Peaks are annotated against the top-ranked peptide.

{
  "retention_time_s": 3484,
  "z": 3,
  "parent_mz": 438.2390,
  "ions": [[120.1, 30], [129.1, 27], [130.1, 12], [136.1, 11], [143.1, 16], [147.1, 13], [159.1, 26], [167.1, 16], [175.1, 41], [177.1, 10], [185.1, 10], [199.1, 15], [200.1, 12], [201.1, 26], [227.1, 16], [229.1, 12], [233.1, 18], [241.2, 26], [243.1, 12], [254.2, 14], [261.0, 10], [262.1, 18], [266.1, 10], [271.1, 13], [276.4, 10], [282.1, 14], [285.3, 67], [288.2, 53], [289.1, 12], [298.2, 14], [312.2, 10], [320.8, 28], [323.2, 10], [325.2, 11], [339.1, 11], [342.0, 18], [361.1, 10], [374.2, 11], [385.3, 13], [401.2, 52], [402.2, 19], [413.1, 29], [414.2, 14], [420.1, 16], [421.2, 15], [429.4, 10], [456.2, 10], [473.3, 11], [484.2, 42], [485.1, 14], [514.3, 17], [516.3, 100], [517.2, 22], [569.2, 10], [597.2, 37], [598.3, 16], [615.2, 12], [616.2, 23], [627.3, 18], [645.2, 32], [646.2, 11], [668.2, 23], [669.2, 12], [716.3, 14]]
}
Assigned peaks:
175.1 → y1
288.2 → y2
401.2 → y3
516.3 → y4
645.2 → y5
323.2 → y5²⁺
716.3 → y6
129.1 → b1
413.1 → b3
484.2 → b4
597.2 → b5
668.2 → b6
271.1 → y2-NH3
120.1 → immonium F
402.2 → y3+i
485.1 → b4+i
517.2 → y4+i
598.3 → b5+i
646.2 → y5+i
669.2 → b6+i
Top hit: (+57.02)-AFHALAEDILR
Est. probability: 80%
Other candidates: AFH(+57.02)ALAEDILR [10%]
The doubt is over which residue is modified.
Protein match: Ras-related protein Rab-10 (A0A913XR21)
Residues: 162-172
Precursor neutral mass: 1311.695 Da

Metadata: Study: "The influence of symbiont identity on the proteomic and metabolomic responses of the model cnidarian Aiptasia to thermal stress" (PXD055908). The sample is from Exaiptasia diaphana. Sample conditions: material: host tissue fraction (symbionts removed). Digestion enzyme: trypsin. The instrument was Orbitrap Fusion Lumos, and the fragmentation method was HCD. Fragment masses are of low resolution, good to about 0.5 m/z.